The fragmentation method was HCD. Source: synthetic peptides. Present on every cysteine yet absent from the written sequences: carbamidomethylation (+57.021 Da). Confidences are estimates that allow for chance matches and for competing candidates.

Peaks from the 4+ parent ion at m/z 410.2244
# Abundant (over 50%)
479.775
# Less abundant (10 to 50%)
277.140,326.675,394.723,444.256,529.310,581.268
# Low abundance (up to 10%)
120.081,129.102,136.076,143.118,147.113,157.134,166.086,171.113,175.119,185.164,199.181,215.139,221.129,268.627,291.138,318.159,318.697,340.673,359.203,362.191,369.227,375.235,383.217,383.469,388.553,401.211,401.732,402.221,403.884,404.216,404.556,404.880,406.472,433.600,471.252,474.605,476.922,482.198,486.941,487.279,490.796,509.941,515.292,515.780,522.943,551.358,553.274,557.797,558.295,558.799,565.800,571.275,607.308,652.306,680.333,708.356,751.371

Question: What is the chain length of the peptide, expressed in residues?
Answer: The peptide has 15 residues.

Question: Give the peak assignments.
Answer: 175.12 = y_1 +R | 375.24 = y_3 +LS | 359.20 = y_6 2+ +ARD | 394.72 = y_7 2+ +A | 444.26 = y_8 2+ +V | 479.78 = y_9 2+ +A | 529.31 = y_10 2+ +V | 474.61 = y_13 3+ +HQV | 482.20 = b_4 | 581.27 = b_5 +V | 291.14 = b_5 2+ | 680.33 = b_6 +V | 340.67 = b_6 2+ | 751.37 = b_7 +A | 553.27 = a_5 | 143.12 = VA-CO internal | 171.11 = VA internal

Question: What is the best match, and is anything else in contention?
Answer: SEHQVVAVAARDLSR
Posterior probability: 0.99